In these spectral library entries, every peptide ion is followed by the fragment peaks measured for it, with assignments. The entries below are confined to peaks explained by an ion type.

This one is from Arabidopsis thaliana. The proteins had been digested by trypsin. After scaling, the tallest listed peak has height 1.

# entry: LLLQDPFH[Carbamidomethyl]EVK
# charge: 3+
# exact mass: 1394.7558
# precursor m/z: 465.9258
mz	norm. int.	ion
147.112	0.12	y1
199.180	1.00	a2
214.155	0.02	int LQ-CO
216.098	0.02	int QD-CO
227.175	0.39	b2
242.150	0.22	int LQ
244.093	0.18	int QD
246.181	0.12	y2
324.129	0.05	int H[Carbamidomethyl]E
340.260	0.01	b3
355.234	0.02	int LLQ
357.177	0.18	int LQD
357.214	0.02	y3-H2O
375.224	0.03	y3
390.538	0.02	y9+++
398.213	0.02	y6-H2O++
407.217	0.29	y6++
423.199	0.03	int H[Carbamidomethyl]EV
439.209	0.04	int PFH[Carbamidomethyl]
470.262	0.03	int LLQD
471.197	0.02	int FH[Carbamidomethyl]E
519.755	0.16	y8-H2O++
520.249	0.43	y8-NH3++
528.760	0.14	y8++
551.295	0.01	y4-H2O
554.237	0.03	int DPFH[Carbamidomethyl]
569.304	0.15	y4
576.793	0.02	y9-NH3++
585.302	0.54	y9++
641.844	0.16	y10++
667.320	0.11	int PFH[Carbamidomethyl]EV
716.373	0.07	y5
813.426	0.71	y6
928.452	0.44	y7
1038.504	0.03	y8-H2O
1039.487	0.09	y8-NH3
1056.510	0.08	y8
P(correct): 0.90

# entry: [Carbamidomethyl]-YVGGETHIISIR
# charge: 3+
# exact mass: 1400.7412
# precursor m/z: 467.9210
mz	norm. int.	ion
158.092	0.02	y1-NH3
173.128	0.02	int IS-CO
175.119	0.11	y1
187.071	0.01	int GE
193.097	1.00	a1
201.123	0.02	int IS
213.087	0.01	int ET-H2O
223.155	0.03	int HI-CO
231.096	0.01	int ET
239.113	0.05	int TH
244.092	0.05	int GGE
251.150	0.02	int HI
271.177	0.02	y2-NH3
288.203	0.02	y2
292.165	0.47	a2
320.161	0.04	b2
345.140	0.02	int GGET
352.198	0.02	int THI
358.208	0.02	y3-NH3
369.735	0.17	y6++
375.235	0.17	y3
420.259	0.14	y7++
425.178	0.01	int GETH
475.775	0.02	y8-H2O++
484.781	0.02	y8++
488.319	0.42	y4
504.284	0.02	y9-H2O++
513.291	0.07	y9++
532.796	0.10	y10-H2O++
541.801	0.90	y10++
563.250	0.02	b5
582.331	0.01	y11-H2O++
582.832	0.01	y11-H2O++ isotope
591.335	0.20	y11++
601.403	0.43	y5
738.462	0.21	y6
839.509	0.10	y7
1082.591	0.02	y10
P(correct): 0.90

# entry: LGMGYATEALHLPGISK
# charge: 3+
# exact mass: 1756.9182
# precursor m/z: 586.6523
mz	norm. int.	ion
147.113	0.15	y1
171.113	0.33	b2
234.145	0.32	y2
268.166	0.20	int LPG
468.288	0.15	y9++
483.291	0.15	y5-H2O
501.303	1.00	y5
574.328	0.28	y11-H2O++
583.331	0.17	y11++
583.832	0.21	y11++ isotope
614.387	0.37	y6
618.849	0.49	y12++
700.381	0.31	y13++
728.891	0.97	y14++
751.446	0.40	y7
794.417	0.44	y15++
822.924	0.72	y16++
864.533	0.19	y8
935.563	0.23	y9
1064.617	0.28	y10
1165.661	0.15	y11
1236.695	0.15	y12
P(correct): 0.90